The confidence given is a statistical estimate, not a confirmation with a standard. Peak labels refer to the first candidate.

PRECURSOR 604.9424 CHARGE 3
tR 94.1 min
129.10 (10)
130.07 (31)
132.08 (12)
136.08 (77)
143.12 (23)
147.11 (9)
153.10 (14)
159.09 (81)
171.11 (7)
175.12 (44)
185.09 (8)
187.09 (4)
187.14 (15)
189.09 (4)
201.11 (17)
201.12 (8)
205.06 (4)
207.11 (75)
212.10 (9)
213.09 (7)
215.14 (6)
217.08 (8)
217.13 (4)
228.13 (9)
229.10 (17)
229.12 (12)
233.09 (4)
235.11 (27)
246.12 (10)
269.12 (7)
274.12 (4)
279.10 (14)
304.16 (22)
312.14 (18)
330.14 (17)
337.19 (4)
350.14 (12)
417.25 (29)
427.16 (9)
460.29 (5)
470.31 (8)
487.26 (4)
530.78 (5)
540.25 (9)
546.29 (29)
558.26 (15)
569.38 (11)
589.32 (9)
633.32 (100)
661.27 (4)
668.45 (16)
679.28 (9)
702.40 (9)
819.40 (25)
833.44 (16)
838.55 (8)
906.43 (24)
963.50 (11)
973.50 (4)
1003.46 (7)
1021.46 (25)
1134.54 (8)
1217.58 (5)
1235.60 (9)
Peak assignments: y1 (175.12), y2 (304.16), y3 (417.25), y4 (546.29), y5 (633.32), y6 (819.40), y7 (906.43), y8 (1021.46), y9 (1134.54), y10 (1235.60), b2 (235.11), b3 (350.14), b6 (679.28), y8-H2O (1003.46), y10-H2O (1217.58), b6-H2O (661.27), a2 (207.11), int. DP-CO (185.09), int. TL-CO (187.14), int. SE-CO (189.09), int. PM-CO (201.11), int. LD-CO (201.12), int. DP (213.09), int. TL (215.14), int. SE (217.08), int. PM (229.10), int. LD (229.12), int. MT (233.09), int. SW-CO (246.12), int. SW (274.12), int. YD (279.10), int. PMTLD (558.26), imm. Y (136.08), imm. W (159.09)
Likeliest peptide: AYDPMTLDSWSELER 0.99
Mods: none
Formula: C79H117N19O28S
Calculated mass: 1811.8036 Da
Precursor mass error: +1.0 ppm
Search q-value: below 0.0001
Protein match: DUF3035 domain-containing protein (Pden_2716, A1B5K6)
Precursor neutral mass: 1811.805 Da

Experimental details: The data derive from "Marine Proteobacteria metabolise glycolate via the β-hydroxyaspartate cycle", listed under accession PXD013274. The sample was prepared from Paracoccus denitrificans PD1222. Conditions of this sample: strain: PD1222; material: cells; time: mid-exponential phase; extract: SDS lysate, tryptic peptides (SP3). The proteins underwent trypsin digestion. Run on Q Exactive.